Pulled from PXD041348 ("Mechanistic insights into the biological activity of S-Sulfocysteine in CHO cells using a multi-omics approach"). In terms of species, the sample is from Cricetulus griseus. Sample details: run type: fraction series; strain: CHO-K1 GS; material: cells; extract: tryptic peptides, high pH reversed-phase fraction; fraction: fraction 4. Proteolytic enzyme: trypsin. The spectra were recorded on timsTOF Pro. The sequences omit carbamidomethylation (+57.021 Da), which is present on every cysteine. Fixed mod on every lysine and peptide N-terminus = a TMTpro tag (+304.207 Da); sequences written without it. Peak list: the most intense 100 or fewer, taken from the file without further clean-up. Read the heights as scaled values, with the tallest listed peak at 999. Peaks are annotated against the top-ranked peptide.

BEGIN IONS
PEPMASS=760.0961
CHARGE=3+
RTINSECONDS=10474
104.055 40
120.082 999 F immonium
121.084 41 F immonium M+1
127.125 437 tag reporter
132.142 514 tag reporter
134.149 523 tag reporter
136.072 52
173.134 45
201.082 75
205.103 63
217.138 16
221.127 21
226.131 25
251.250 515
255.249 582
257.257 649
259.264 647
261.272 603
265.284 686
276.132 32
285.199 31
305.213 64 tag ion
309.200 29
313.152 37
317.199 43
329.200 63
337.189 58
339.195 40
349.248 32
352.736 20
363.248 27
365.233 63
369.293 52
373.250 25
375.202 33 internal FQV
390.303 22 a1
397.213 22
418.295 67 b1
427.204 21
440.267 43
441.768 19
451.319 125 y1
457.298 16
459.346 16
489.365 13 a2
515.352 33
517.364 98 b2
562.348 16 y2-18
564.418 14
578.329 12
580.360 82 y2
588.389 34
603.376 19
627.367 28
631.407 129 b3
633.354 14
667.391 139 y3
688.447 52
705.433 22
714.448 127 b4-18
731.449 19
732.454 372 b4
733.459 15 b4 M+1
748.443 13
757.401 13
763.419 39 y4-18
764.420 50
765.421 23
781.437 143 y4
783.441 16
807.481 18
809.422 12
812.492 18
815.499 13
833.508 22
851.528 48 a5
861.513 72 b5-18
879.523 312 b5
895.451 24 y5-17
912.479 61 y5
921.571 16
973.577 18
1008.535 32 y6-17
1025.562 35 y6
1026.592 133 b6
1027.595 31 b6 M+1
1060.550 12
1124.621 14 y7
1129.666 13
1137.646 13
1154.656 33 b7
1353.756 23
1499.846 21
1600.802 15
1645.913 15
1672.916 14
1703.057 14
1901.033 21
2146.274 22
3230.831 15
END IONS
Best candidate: IVNTFFQVLMNSEK
Confidence: 99%
Molecular formula: C92[13C]14H170N20[15N]4O28S
Calculated monoisotopic mass: 2277.2688 Da
Backbone bonds with an ion: 13 of 13
Protein match: Transmembrane 9 superfamily member (Tm9sf4, A0A8C2M954)
Location: 85-98
Order not shown by the fragments: none